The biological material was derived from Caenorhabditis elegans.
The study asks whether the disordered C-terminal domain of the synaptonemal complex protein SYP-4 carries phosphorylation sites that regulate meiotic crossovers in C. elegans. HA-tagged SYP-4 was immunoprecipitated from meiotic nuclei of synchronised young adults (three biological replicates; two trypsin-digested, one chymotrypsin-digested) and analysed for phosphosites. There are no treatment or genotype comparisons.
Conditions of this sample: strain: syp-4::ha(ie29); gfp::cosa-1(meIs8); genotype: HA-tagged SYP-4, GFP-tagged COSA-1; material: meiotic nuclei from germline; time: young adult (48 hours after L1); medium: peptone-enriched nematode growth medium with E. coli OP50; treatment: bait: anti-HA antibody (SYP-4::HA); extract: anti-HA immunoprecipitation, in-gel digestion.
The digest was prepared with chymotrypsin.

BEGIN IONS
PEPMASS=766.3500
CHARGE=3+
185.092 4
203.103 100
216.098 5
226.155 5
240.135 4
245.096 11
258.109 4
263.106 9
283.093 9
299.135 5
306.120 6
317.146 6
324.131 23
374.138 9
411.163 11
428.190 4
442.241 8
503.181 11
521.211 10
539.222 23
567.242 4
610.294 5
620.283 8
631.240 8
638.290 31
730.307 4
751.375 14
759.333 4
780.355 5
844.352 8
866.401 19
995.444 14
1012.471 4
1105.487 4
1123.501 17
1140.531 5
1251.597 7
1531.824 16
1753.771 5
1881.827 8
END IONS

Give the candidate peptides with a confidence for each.
  DAHSQVLDEQKPM[+15.9949]EEQVNPS - 99%

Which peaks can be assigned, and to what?
  185.092 y2-H2O
  203.103 y2
  216.098 internal SQ
  226.155 internal KP
  245.096 internal PM[+15.9949]
  258.109 internal EQ
  299.135 y3-H2O
  306.120 b3-H2O
  317.146 y3
  324.131 b3
  374.138 internal PM[+15.9949]E
  411.163 b4
  503.181 internal PM[+15.9949]EE
  521.211 b5-H2O
  539.222 b5
  610.294 a6
  620.283 b6-H2O
  631.240 internal PM[+15.9949]EEQ
  638.290 b6
  730.307 internal PM[+15.9949]EEQV
  751.375 b7
  866.401 b8
  995.444 b9
  1105.487 b10-H2O
  1123.501 b10
  1251.597 b11
  1753.771 b15
  1881.827 b16

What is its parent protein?
Glutamate dehydrogenase (gdh-1, Q23621), residues 23 to 42.